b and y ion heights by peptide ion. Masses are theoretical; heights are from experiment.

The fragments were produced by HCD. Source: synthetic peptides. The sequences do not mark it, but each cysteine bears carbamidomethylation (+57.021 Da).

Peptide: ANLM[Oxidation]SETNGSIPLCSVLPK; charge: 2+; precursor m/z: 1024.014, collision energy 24
913.52 : 999 "y8"
244.17 : 370 "y2"
1170.66 : 230 "y11"
1601.82 : 220 "y15"
446.21 : 160 "b4"
1026.60 : 160 "y9"
357.25 : 140 "y3"
1134.51 : 140 "b11"
1284.70 : 140 "y12"
1385.75 : 130 "y13"
662.28 : 120 "b6"
299.17 : 80 "b3"
1113.63 : 80 "y10"
931.47 : 70 "y17++"
1514.79 : 70 "y14"
186.09 : 60 "b2"
147.11 : 50 "y1"
543.35 : 50 "y5"
533.24 : 40 "b5"
703.38 : 40 "y6"
1344.65 : 40 "b13"
1803.86 : 40 "b17"

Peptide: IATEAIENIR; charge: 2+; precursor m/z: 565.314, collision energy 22
473.25 : 999 "y8++"
185.13 : 645 "b2"
715.41 : 500 "y6"
531.29 : 479 "y4"
945.50 : 479 "y8"
644.37 : 437 "y5"
286.18 : 229 "b3"
486.26 : 229 "b5"
844.45 : 208 "y7"
415.22 : 166 "b4"
402.25 : 146 "y3"
1016.54 : 146 "y9"
175.12 : 83 "y1"
508.77 : 83 "y9++"
599.34 : 83 "b6"
288.20 : 62 "y2"
422.73 : 21 "y7++"

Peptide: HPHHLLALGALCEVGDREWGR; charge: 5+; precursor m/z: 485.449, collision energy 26
632.28 : 999 "y10++"
552.27 : 879 "y9++"
488.78 : 819 "b9++"
524.30 : 759 "b10++"
487.74 : 549 "y8++"
438.21 : 480 "y7++"
403.72 : 280 "b7++"
368.21 : 140 "b6++"
421.86 : 120 "y10+++"
352.19 : 110 "y5++"
460.27 : 110 "b8++"
580.84 : 100 "b11++"
688.82 : 90 "y11++"
235.12 : 70 "b2"
459.55 : 50 "y11+++"
1047.58 : 50 "b10"
311.66 : 40 "b5++"
418.22 : 40 "y3"
725.37 : 40 "b13++"
232.14 : 30 "y2"
622.32 : 30 "b5"
660.85 : 30 "b12++"
806.44 : 20 "b7"
175.12 : 10 "y1"
409.70 : 10 "y6++"
509.24 : 10 "b4"
735.40 : 10 "b6"
752.85 : 10 "y13++"
976.55 : 10 "b9"

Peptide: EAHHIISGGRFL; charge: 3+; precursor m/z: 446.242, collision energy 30
636.35 : 999 "y6"
549.31 : 260 "y5"
475.20 : 220 "b4"
588.29 : 170 "b5"
749.43 : 130 "y7"
338.15 : 70 "b3"
492.29 : 60 "y4"
500.29 : 40 "y9++"
568.82 : 40 "y10++"
294.65 : 30 "b5++"
862.51 : 30 "y8"
318.68 : 20 "y6++"